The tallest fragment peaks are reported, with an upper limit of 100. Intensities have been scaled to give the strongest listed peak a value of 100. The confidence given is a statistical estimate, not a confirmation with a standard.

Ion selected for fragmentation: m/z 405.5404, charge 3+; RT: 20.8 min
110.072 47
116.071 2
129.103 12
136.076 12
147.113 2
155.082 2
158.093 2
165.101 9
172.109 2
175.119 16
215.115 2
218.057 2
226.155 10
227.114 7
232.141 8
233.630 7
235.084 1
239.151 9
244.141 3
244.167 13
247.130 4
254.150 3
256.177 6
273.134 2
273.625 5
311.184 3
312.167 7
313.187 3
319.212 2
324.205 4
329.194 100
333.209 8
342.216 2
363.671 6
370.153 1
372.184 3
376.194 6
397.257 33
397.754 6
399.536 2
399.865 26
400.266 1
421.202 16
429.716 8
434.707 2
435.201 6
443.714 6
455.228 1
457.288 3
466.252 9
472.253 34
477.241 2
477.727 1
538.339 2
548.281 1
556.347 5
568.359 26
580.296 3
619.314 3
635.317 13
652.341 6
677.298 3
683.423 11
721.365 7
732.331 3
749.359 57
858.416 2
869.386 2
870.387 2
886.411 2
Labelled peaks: 110.072 (imm. H); 136.076 (imm. Y); 155.082 (int PG); 158.093 (y1-NH3); 165.101 (y3++); 175.119 (y1); 215.115 (y2-NH3); 227.114 (b2-NH3); 232.141 (y2); 233.630 (y4++); 244.141 (b2); 311.184 (y3-H2O); 312.167 (y3-NH3); 329.194 (y3); 363.671 (y6-NH3++); 372.184 (y6++); 399.536 (p-H2O+++); 399.865 (p-NH3+++); 434.707 (b7-H2O++); 435.201 (b7-NH3++); 443.714 (b7++); 455.228 (b4-NH3); 466.252 (y4); 472.253 (b4); 477.727 (y8-NH3++); 548.281 (int RIDY); 580.296 (y5); 635.317 (b5); 721.365 (a6); 732.331 (b6-NH3); 749.359 (b6); 869.386 (b7-NH3); 886.411 (b7)
Ranking: {"SRIDYNHPGR": "99%"}
Modifications: none | Calculated mass: 1213.5952 Da | Precursor error: +3.4 ppm | Matched intensity: 64% | From protein: CXADR-like membrane protein (CLMP, Q9H6B4) | Protein positions: 183-192 | Measured neutral mass: 1213.599 Da

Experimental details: The sample under study is from Homo sapiens. Proteins were subjected to digestion with trypsin. Ion dissociation was performed by HCD.